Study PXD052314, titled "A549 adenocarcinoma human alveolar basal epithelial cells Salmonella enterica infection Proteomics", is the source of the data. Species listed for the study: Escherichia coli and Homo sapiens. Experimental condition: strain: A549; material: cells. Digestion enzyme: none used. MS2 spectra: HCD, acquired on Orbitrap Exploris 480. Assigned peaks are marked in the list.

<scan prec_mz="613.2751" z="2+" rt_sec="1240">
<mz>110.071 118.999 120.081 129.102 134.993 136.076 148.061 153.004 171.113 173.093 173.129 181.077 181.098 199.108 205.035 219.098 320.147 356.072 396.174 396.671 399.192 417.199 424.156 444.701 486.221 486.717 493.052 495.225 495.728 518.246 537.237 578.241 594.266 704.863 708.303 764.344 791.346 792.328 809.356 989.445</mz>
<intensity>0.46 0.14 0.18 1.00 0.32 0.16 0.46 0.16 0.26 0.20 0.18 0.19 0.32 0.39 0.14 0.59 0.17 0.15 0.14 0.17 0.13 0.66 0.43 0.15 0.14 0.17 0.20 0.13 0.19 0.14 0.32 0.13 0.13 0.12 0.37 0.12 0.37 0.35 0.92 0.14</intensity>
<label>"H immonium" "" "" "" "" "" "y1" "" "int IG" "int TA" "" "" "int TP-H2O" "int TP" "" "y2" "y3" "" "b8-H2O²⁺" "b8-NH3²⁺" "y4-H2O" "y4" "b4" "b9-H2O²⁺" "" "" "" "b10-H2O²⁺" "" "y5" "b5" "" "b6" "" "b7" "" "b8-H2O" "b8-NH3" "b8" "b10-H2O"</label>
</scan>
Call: GNHDIGNTPTAE
Confidence: confident
Alternatives: none in contention
Chemical formula: C49H76N16O21 | Error: -1.2 ppm | Bonds covered: 8 of 11 | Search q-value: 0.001 | Protein match: Serine/threonine-protein phosphatase CPPED1 (CPPED1, Q9BRF8) | Location: 126-137 | Organism: Homo sapiens